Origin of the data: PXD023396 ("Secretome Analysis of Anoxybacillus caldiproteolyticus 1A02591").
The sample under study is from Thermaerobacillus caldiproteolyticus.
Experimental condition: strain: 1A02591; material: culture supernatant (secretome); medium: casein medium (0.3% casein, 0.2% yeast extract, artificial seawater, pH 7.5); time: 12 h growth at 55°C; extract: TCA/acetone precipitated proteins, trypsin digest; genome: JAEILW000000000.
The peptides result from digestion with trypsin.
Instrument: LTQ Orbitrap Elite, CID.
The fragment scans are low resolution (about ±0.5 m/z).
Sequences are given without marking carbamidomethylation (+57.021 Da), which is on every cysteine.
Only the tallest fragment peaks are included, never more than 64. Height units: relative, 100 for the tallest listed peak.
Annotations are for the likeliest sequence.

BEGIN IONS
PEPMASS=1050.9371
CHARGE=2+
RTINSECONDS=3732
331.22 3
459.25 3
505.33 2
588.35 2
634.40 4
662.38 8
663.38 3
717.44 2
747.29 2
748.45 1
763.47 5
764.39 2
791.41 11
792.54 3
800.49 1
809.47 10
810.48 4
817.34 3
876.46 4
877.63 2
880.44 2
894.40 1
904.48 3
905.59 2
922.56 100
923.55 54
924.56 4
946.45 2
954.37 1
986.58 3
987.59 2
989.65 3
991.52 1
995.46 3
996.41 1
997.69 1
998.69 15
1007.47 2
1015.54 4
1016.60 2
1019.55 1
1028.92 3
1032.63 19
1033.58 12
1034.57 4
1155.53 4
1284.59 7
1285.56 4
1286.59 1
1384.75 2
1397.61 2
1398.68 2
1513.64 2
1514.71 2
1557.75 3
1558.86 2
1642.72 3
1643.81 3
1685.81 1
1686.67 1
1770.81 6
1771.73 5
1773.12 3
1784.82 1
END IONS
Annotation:
y(3): 331.22
y(4): 459.25
y(5): 588.35
y(6): 717.44
y(7): 880.44
y(8): 995.46
y(9): 1155.53
y(10): 1284.59
y(11): 1397.61
y(12): 1557.75
b(7): 817.34
b(8): 946.45
b(11): 1384.75
b(12): 1513.64
b(13): 1642.72
b(14): 1770.81
b(16)^2+: 998.69
y(8) isotope: 996.41
y(10) isotope: 1285.56
y(11) isotope: 1398.68
b(12) isotope: 1514.71
y(12) isotope: 1558.86
b(13) isotope: 1643.81
b(14) isotope: 1771.73
Matches:
1) GMQVQCIECDYEEKPQS	confident, 99%
Chemical formula: C85H133N23O33S3 | Calculated mass: 2099.8598 Da | Precursor mass error: -0.1 ppm | Intensity explained: 22% | Cleavages seen: 11 of 16